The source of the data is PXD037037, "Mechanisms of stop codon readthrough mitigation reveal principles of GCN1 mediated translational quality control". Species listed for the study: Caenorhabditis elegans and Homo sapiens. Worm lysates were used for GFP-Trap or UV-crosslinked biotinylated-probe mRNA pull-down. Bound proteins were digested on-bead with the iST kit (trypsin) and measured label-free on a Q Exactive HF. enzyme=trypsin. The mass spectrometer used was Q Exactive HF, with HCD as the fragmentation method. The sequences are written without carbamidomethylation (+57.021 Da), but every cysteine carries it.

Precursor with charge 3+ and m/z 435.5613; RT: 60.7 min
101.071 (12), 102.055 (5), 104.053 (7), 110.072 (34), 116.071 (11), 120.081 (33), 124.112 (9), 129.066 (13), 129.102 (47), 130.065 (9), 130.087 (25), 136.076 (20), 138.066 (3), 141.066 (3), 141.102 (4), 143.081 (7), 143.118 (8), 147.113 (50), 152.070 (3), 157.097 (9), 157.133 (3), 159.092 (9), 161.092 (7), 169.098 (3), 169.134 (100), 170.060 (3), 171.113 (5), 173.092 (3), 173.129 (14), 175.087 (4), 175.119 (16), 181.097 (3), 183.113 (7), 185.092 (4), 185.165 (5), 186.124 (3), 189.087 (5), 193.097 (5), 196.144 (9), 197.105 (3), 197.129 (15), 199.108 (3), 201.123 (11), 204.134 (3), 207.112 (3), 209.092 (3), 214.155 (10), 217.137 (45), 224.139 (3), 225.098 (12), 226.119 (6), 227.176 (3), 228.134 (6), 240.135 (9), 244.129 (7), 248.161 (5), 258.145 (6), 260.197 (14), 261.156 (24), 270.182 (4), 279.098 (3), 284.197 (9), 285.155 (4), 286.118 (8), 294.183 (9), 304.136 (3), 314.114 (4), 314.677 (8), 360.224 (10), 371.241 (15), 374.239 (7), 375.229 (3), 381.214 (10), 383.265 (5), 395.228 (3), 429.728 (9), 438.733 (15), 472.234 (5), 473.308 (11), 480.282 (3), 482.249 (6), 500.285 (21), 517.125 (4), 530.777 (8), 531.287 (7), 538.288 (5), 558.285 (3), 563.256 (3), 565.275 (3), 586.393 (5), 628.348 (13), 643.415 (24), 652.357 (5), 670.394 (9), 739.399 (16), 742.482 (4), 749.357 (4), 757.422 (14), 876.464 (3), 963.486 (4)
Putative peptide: LMPSHSATVSFK [confident, 99%]
Formula: C58H93N15O17S
Theoretical neutral mass: 1303.6595 Da
Error: +2.0 ppm
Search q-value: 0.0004
Taxon: Caenorhabditis elegans
Measured neutral mass: 1303.662 Da
Order not shown by the fragments: L1-M2, S6-T8
Peak labels:
147.11	y(1)
294.18	y(2)
381.21	y(3)
480.28	y(4)
739.40	y(7)
876.46	y(8)
438.73	y(8)^2+
963.49	y(9)
482.25	y(9)^2+
530.78	y(10)^2+
129.10	y(1)-H2O
130.09	y(1)-NH3
429.73	y(8)-H2O^2+
217.14	a(2)
104.05	imm. M
110.07	imm. H
120.08	imm. F
Another precursor seems to contribute: GAVGIIVNK, 2+, precursor 435.77. Ions: b(2) 129.07, b(3) 228.13, y(2) 261.16, b(4) 285.16, y(3) 360.22, y(4) 473.31, y(5) 586.39, y(6) 643.42, y(7) 742.48